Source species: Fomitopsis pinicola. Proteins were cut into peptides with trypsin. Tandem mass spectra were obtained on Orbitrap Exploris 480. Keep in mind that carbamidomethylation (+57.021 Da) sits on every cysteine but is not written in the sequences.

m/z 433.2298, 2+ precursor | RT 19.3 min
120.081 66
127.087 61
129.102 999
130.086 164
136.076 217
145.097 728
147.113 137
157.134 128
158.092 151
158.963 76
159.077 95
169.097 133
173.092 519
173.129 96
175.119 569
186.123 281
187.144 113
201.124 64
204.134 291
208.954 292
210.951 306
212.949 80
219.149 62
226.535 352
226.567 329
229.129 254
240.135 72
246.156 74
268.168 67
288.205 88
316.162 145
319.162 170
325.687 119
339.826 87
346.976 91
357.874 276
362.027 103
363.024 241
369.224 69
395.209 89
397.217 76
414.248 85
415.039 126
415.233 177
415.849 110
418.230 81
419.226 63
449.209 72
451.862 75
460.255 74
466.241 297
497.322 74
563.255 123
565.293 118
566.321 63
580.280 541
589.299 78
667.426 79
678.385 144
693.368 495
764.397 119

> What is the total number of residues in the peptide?
Number of residues: 8.

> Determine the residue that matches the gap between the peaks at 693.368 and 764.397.
Spacing 71.029 -> alanine (A), residue mass 71.037.

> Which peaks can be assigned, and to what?
175.119 [y1], 466.241 [y4], 580.280 [y5], 693.368 [y6], 764.397 [y7], 173.092 [b2], 158.092 [y1-NH3], 449.209 [y4-NH3], 563.255 [y5-NH3], 268.168 [b3-H2O], 145.097 [a2], 136.076 [Y immonium]

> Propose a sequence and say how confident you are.
1. TALNAGYR (prob. 99%)

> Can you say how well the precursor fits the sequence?
The computed m/z is 433.2300; the error is therefore -0.4 ppm.